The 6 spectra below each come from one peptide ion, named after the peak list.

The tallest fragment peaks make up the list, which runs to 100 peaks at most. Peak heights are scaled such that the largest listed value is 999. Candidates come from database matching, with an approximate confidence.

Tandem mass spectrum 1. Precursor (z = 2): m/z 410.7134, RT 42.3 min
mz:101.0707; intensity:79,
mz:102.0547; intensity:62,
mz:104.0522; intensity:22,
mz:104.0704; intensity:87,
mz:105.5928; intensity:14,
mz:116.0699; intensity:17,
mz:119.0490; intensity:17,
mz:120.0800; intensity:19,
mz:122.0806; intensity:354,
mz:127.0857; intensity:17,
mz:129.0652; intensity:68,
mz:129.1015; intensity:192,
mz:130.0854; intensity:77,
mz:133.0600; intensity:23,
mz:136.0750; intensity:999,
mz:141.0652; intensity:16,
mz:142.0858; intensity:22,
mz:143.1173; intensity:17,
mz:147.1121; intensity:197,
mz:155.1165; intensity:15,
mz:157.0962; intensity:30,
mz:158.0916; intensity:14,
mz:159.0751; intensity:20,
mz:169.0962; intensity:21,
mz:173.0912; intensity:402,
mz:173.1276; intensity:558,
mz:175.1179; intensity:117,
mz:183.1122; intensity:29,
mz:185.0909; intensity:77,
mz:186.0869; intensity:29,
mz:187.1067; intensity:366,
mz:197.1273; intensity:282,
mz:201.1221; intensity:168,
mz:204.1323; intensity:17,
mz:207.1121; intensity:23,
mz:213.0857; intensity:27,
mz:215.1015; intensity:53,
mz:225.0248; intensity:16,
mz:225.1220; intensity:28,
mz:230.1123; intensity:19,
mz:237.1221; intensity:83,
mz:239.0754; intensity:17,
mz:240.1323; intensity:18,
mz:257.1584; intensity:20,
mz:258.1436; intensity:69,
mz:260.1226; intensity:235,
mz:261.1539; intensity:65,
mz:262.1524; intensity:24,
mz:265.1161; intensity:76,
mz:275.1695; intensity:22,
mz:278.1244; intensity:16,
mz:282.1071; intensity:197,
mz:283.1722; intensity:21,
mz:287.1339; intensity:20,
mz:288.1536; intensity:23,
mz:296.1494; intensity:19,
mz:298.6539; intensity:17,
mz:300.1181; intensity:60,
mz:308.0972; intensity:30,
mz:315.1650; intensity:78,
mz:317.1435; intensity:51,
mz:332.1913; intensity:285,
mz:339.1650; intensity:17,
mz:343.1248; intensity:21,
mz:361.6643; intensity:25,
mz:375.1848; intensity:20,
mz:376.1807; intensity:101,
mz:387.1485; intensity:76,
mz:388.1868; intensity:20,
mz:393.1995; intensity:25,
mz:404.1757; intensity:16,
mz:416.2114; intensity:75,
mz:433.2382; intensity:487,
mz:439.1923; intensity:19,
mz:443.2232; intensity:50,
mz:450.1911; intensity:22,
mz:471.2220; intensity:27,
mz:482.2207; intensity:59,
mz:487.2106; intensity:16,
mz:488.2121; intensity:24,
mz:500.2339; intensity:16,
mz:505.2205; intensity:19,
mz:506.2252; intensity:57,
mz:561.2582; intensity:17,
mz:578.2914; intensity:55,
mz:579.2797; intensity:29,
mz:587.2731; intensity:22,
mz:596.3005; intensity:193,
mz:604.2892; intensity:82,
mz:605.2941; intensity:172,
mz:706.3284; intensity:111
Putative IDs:
1. [-17.0265]-QLYTGQK [almost certain]
Precursor mass error: -0.5 ppm
Protein: Citrate synthase (VC_2092, Q9KQA8)
Residues whose order the peaks leave open: Q1-L2
Fragment assignments:
ion	m/z
imm(Q)	101.07
y1-H2O+	129.10
y1-NH3+	130.09
imm(Y)	136.08
y1+	147.11
a2+	197.13
b2-H2O+	207.11
b2+	225.12
y2-H2O+	257.16
y2-NH3+	258.14
y2+	275.17
internal-TGQ	287.13
y5++	298.65
y3-NH3+	315.17
y3+	332.19
b3+	388.19
y4-NH3+	416.21
y4+	433.24
b4-H2O+	471.22
y5-H2O+	578.29
y5-NH3+	579.28
y5+	596.30

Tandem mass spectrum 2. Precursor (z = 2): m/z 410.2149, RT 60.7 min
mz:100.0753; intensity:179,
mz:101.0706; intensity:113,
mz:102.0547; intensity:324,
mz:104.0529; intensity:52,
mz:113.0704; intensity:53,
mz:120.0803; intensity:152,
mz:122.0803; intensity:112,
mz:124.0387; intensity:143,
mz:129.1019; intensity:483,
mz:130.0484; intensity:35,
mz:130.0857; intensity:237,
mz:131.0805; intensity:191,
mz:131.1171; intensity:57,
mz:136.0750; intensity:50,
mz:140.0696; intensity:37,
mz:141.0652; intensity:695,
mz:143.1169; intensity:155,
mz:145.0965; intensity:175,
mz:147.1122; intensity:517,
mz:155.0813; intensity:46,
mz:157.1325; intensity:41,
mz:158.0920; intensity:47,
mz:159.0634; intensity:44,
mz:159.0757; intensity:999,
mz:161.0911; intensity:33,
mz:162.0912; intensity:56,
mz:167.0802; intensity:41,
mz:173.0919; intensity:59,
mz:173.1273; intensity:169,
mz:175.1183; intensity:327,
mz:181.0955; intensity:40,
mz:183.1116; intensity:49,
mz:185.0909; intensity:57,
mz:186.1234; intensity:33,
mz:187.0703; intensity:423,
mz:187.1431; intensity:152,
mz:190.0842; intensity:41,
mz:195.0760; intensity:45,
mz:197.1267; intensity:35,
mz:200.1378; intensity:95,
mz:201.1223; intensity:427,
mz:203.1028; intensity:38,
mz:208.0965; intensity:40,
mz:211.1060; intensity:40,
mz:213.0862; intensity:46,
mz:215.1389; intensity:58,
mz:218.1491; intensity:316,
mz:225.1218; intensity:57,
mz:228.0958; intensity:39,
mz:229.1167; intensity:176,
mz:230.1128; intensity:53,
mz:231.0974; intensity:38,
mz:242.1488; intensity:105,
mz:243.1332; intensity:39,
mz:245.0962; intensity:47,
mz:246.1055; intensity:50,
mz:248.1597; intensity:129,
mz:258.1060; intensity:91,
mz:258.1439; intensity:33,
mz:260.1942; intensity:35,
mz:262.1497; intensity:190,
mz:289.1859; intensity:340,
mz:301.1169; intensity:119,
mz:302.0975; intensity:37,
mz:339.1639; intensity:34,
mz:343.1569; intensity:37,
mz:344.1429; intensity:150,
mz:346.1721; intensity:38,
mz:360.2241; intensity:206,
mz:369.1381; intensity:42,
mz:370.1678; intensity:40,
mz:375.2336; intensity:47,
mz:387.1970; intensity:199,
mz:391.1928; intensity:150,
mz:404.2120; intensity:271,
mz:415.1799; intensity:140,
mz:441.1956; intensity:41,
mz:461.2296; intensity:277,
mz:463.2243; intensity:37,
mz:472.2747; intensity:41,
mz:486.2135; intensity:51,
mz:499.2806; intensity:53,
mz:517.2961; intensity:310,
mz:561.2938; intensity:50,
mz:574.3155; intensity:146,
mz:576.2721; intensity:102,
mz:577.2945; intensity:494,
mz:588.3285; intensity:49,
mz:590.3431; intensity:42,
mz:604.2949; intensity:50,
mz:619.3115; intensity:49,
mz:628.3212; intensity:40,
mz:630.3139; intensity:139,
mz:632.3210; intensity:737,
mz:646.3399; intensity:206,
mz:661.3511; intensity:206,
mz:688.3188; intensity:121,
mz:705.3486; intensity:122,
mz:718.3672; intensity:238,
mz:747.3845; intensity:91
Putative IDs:
1. TGSLGDAAK [almost certain]
Precursor mass error: +2.3 ppm
Protein: TRAP C4-dicarboxylate transport system permease DctM subunit domain-containing protein (VC_0429, Q9KUT6)
Residues whose order the peaks leave open: none
Fragment assignments:
ion	m/z
y1-H2O+	129.10
y1-NH3+	130.09
a2+	131.08
b2-H2O+	141.07
y1+	147.11
b2+	159.08
y2-H2O+	200.14
y2-NH3+	201.12
y2+	218.15
b3-H2O+	228.10
b3+	246.11
internal-DAA	258.11
internal-GSL	258.14
y3+	289.19
y4+	404.21
y5+	461.23
y6+	574.32
y7+	661.35
y8+	718.37

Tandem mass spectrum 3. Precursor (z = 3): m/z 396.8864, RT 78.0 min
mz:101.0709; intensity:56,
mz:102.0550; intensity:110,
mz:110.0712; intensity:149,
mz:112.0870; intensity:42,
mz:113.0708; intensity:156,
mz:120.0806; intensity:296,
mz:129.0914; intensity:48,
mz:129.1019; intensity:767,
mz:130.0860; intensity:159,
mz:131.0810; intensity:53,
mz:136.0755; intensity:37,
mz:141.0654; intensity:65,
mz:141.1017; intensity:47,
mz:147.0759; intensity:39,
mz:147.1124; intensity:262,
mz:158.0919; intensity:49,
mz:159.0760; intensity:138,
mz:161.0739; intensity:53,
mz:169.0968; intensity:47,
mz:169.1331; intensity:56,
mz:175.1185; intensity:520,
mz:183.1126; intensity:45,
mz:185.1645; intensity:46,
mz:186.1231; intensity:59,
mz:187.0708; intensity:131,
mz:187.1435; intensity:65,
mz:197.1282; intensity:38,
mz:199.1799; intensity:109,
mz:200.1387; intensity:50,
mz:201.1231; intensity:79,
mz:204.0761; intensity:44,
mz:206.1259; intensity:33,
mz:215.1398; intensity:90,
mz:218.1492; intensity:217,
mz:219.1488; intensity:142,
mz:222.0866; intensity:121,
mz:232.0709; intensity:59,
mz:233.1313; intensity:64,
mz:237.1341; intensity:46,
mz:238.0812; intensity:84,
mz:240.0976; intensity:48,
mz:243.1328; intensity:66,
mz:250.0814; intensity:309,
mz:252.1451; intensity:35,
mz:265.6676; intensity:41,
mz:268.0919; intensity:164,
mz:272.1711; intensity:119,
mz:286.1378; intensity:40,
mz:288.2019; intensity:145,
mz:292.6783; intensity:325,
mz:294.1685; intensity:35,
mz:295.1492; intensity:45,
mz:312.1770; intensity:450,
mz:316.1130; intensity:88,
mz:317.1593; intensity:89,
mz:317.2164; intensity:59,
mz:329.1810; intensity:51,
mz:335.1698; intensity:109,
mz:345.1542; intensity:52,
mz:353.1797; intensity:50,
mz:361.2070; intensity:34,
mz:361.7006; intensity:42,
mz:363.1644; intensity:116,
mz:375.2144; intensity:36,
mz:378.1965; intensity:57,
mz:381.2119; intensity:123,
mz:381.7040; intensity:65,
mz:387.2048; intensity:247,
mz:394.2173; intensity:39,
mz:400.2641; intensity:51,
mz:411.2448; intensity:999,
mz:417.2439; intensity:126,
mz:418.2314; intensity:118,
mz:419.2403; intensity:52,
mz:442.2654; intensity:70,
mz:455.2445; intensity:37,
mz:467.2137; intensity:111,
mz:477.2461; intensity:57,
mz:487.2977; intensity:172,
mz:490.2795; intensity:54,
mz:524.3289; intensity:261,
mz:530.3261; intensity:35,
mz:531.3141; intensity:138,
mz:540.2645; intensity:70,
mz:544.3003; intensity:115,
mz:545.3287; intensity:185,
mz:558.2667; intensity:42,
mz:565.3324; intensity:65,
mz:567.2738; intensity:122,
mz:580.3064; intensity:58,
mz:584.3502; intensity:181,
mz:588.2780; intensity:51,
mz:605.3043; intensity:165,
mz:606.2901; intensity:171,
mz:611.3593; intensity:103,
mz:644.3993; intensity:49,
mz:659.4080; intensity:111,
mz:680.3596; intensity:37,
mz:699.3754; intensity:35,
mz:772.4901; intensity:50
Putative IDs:
1. TGEEIKIAEAK [highly likely]
Precursor mass error: -2.0 ppm
Protein: DNA-binding protein HU-beta (hupB, Q9KQS9)
Residues whose order the peaks leave open: A8-E9
Fragment assignments:
ion	m/z
imm(E)	102.06
y1-H2O+	129.10
y1-NH3+	130.09
a2+	131.08
b2-H2O+	141.07
y1+	147.11
b2+	159.08
y2-H2O+	200.14
y2-NH3+	201.12
y2+	218.15
y3-H2O+	329.18
y4+	418.23
y8-H2O++	442.27
b9-H2O++	477.25
y5+	531.31
y10++	544.30
y6+	659.41
y7+	772.49

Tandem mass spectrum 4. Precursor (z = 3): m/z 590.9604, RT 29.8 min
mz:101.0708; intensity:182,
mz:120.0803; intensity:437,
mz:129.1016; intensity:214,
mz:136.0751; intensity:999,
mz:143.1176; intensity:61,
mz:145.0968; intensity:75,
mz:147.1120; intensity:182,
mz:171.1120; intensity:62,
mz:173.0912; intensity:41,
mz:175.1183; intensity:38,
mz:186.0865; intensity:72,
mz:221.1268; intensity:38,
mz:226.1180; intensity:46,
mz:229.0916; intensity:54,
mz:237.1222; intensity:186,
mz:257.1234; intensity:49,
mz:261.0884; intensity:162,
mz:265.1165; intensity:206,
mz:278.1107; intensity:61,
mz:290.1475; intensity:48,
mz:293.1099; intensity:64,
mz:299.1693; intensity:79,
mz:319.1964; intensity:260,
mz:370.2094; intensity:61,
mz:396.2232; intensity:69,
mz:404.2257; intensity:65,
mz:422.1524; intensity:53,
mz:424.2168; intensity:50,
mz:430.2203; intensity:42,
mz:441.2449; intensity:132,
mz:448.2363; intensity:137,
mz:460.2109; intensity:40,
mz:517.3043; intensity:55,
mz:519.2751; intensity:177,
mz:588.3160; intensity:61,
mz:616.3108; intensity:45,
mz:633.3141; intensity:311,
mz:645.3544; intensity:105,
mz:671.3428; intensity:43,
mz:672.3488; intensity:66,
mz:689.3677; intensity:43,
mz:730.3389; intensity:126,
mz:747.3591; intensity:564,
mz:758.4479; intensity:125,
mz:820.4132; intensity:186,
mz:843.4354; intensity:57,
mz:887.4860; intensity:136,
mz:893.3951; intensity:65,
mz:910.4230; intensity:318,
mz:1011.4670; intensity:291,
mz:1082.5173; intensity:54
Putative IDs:
1. LGQAAFTATYNNAETAK [almost certain]
Precursor mass error: +0.5 ppm
Protein: Outer membrane protein U (ompU, P0C6Q6)
Residues whose order the peaks leave open: L1-G2, T15-A16
Fragment assignments:
ion	m/z
imm(Q)	101.07
imm(F)	120.08
y1-H2O+	129.10
imm(Y)	136.08
a2+	143.12
internal-TA-CO	145.10
y1+	147.11
b2+	171.11
internal-TA	173.09
internal-GQ	186.09
internal-NN	229.09
internal-TY-CO	237.12
internal-GQA	257.12
internal-TY	265.12
internal-YN	278.11
internal-AAF	290.15
b3+	299.17
y3+	319.20
b4+	370.21
b5-NH3+	424.22
b5+	441.24
y4+	448.24
y5+	519.28
b6+	588.32
y6+	633.31
b7-H2O+	671.34
b7+	689.37
y7-NH3+	730.34
y7+	747.36
b9-H2O+	843.44
y8-NH3+	893.40
y8+	910.42
y9+	1011.47
y10+	1082.52

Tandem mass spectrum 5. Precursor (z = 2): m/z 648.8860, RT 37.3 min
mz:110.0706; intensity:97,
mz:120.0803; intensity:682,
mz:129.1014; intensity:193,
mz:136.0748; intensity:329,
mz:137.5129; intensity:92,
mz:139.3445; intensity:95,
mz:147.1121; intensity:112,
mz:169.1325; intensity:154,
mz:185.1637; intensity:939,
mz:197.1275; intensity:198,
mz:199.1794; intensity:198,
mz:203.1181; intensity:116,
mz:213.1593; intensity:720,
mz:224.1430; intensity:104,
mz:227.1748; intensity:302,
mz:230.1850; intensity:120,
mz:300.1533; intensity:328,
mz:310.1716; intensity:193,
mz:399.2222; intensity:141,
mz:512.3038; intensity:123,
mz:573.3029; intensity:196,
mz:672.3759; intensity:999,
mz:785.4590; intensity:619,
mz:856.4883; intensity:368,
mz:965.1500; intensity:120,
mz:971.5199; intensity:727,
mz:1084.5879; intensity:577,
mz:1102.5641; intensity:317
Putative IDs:
1. LVIDAIVQQAAR [almost certain]
Precursor mass error: +1.0 ppm
Protein: lipopolysaccharide heptosyltransferase II (VC_0236, Q9KVB0)
Residues whose order the peaks leave open: L1-V2, Q8-R12
Fragment assignments:
ion	m/z
a2+	185.16
b2+	213.16
internal-IDA	300.15
internal-VIDA	399.22
b5+	512.30
y5+	573.30
y6+	672.38
y7+	785.46
y8+	856.49
y9+	971.52
y10+	1084.59

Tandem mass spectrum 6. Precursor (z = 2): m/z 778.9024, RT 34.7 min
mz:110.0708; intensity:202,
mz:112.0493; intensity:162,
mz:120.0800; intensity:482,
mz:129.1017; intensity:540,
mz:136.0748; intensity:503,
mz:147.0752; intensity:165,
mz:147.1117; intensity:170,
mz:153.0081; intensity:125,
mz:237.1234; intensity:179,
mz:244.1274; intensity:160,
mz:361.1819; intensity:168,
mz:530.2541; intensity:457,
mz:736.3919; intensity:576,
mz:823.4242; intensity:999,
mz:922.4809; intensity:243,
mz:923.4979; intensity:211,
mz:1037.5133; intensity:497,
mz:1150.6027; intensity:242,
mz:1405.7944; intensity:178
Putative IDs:
1. AATYLDVSPSTIYR [highly likely]
Precursor mass error: +1.3 ppm
Protein: Regulatory protein LuxO (luxO, Q9KT84)
Residues whose order the peaks leave open: A1-T3, P9-R14
Fragment assignments:
ion	m/z
imm(Y)	136.07
b3+	244.13
y6+	736.39
y7+	823.42
y8+	922.48
y9+	1037.51
y10+	1150.60

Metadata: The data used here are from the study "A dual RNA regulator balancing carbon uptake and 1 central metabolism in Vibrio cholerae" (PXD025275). Material from Vibrio cholerae O1 biovar El Tor str. N16961 was analysed. Co-immunoprecipitation proteomics to identify proteins binding the small protein VcdP in Vibrio cholerae. Wild-type cells carrying an empty vector control or a SPA-tagged VcdP over-expression plasmid were pulled down with anti-FLAG antibody, in three replicates each. Recorded for this sample: material: cell lysate immunoprecipitate; genotype: wild type with SPA-tagged vcdP over-expression plasmid; treatment: anti-FLAG pull-down; medium: LB; time: mid-log phase. Digestion of the proteins employed trypsin. Acquisition: HCD on Q Exactive Plus.